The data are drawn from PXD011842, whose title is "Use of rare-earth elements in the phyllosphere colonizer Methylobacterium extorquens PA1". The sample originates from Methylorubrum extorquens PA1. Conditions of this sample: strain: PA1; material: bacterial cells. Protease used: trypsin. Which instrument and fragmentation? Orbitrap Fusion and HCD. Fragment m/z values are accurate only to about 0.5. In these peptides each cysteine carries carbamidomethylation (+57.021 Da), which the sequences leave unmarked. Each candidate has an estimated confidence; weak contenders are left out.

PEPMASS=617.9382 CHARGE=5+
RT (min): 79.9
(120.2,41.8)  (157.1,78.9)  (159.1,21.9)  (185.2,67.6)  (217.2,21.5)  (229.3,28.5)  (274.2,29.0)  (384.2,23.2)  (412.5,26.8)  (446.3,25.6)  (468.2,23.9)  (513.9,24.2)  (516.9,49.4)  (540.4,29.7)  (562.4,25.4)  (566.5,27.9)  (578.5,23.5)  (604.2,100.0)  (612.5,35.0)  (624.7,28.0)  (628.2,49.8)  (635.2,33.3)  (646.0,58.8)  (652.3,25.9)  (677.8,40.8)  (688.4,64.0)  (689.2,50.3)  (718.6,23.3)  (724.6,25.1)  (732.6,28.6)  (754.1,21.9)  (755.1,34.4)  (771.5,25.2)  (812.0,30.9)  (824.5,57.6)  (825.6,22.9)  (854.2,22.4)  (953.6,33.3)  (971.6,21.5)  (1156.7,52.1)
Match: AIVEAGRTDIEVVAINDLGPVETNAHLLR, 0.90
Elemental formula: C134H225N39O44
Monoisotopic mass: 3084.6568 Da
Matched intensity: 39%
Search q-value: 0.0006
Residues the ladder does not order: A1-I2, V3-I10, E11-V12, A14-I15, N16-L18, G19-V21, T23-L28
Fragment annotation: a2 or y1-18 at 157.1; b2 at 185.2; b10(2+) at 513.9; y14(3+) at 516.9; b11(2+) or y16(3+) at 578.5; y11(2+) at 604.2; b12(2+) at 628.2; b13(2+) at 677.8; y7 at 824.5; y7 iso1 at 825.6; y8 at 953.6; b28(3+) at 971.6